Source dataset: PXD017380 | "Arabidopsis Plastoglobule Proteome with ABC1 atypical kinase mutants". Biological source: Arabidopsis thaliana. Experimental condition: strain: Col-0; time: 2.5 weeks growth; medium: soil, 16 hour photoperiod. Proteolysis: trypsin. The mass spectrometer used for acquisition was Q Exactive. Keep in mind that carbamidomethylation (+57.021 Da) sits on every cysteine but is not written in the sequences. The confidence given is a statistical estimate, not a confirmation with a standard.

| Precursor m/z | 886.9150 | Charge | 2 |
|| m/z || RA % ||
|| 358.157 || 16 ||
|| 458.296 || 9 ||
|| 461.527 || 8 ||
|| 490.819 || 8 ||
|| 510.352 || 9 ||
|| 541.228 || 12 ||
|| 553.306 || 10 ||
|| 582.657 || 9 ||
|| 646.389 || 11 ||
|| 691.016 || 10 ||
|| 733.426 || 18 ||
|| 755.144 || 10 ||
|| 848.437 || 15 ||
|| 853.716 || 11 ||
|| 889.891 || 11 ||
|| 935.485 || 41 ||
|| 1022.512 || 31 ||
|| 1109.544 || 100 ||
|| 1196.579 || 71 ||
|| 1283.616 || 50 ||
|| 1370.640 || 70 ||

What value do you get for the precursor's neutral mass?
It is 1771.815 Da, since (m/z − 1.00728) × 2 gives that value.

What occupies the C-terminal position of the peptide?
Arginine [R].

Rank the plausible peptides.
  IDSSSSSSSSDSTSLGIR | almost certain

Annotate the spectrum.
646.389 -> y6, 733.426 -> y7, 935.485 -> y9, 1022.512 -> y10, 1109.544 -> y11, 1196.579 -> y12, 1283.616 -> y13, 1370.640 -> y14

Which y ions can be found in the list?
y6, y7, y9, y10, y11, y12, y13 and y14.